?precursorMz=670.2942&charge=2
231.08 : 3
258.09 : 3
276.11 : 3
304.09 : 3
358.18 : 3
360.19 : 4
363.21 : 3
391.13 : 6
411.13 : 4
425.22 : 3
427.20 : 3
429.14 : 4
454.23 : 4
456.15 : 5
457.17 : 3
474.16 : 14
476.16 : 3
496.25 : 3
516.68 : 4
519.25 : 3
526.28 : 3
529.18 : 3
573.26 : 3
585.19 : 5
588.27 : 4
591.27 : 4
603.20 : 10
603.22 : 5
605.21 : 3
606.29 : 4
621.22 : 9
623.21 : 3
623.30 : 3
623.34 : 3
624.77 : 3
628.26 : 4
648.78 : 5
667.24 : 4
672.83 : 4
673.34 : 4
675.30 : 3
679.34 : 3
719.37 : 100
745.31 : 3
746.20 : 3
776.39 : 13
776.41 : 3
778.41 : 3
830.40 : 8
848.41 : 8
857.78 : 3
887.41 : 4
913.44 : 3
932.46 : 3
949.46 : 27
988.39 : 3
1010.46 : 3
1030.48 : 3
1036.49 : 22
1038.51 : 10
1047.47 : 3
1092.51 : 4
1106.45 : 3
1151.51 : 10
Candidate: (+57.02)-MDSTEPPYSQK, probability 85%
Elemental formula: C56H86N14O22S
Theoretical neutral mass: 1338.5762 Da
Error: -1.7 ppm
Share of listed intensity explained: 54%
Backbone bonds with an ion: 5 of 10
Source protein: Elongation factor 1-alpha 1 (Eef1a1, P10126)
Residues: 155-165
Taxon: Mus musculus
Residues the ladder does not order: P6-K11
Labelled peaks: {"304.09": "b2", "360.19": "y6²⁺", "391.13": "b3", "474.16": "b4-H2O", "573.26": "int PPYSQ", "603.20": "b5-H2O", "621.22": "b5", "719.37": "y6", "830.40": "y7-H2O", "848.41": "y7", "949.46": "y8", "1036.49": "y9", "1151.51": "y10"}

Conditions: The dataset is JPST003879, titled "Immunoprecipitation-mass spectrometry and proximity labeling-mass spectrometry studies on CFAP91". The sample under study is from Mus musculus. Conditions of this sample: method: nanoLC-MS/MS, timsTOF Pro. Protease used: trypsin.